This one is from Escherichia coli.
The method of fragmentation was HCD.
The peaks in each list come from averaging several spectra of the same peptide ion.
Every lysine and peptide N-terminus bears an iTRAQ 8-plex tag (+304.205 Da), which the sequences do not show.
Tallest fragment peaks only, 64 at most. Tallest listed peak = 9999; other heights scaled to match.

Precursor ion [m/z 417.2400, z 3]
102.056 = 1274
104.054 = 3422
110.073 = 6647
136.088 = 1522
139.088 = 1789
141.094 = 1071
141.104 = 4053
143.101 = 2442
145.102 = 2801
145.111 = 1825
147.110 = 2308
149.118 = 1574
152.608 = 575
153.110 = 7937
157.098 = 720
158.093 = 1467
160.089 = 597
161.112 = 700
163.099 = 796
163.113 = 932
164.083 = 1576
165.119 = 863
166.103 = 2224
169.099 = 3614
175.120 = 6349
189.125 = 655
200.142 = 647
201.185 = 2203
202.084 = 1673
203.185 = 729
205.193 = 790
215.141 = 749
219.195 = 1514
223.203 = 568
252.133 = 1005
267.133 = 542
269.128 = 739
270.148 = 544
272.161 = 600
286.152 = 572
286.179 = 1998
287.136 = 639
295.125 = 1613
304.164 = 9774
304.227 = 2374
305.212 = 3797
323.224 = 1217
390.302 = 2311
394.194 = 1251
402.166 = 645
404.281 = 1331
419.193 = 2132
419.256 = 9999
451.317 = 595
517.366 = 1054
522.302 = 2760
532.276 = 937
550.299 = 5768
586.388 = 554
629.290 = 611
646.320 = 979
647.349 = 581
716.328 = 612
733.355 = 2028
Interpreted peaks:
- 304.164: y2
- 175.120: y1
- 305.212: whole tag
- 390.302: a1
- 419.193: y3
- 733.355: y6
- 158.093: y1-NH3
- 102.056: immonium E
- 517.366: b2
- 646.320: y5
- 532.276: y4
- 402.166: y3-NH3
- 287.136: y2-NH3
- 716.328: y6-NH3
- 629.290: y5-NH3
- 286.152: y2-H2O
- 586.388: b3-H2O
Candidate: LVSNIDER
Posterior probability: 0.99
Modifications: only the fixed ones
Calculated mass: 1248.6981 Da
Matched intensity: 28%
Bond coverage: 6 of 7
Taxon: Escherichia coli